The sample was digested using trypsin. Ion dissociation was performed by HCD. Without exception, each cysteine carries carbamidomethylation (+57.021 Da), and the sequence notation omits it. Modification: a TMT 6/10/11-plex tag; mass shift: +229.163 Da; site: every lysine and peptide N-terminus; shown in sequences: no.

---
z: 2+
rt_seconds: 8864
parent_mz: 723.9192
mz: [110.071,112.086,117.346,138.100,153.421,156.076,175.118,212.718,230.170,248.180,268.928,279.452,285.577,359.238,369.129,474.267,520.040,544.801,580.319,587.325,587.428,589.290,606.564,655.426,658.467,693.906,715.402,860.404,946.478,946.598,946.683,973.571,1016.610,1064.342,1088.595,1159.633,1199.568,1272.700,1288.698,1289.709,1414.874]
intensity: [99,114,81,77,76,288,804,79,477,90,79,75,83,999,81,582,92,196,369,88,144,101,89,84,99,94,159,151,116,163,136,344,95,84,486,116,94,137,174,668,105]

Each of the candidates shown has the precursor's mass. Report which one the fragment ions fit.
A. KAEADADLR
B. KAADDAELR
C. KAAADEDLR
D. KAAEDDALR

Which one? D, KAAEDDALR. Number of matched b and y ions: 10 for A, 7 for B, 7 for C and 13 for D.

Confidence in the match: firm
Peak annotations: 112.086 -> R-NH3 immonium, 175.118 -> y1, 230.170 -> tag ion, 359.238 -> y3, 474.267 -> y4, 544.801 -> b6²⁺, 580.319 -> b7²⁺, 587.428 -> b1, 589.290 -> y5, 658.467 -> b2, 715.402 -> parent-NH3²⁺, 860.404 -> y8, 973.571 -> b5, 1088.595 -> b6, 1159.633 -> b7, 1272.700 -> b8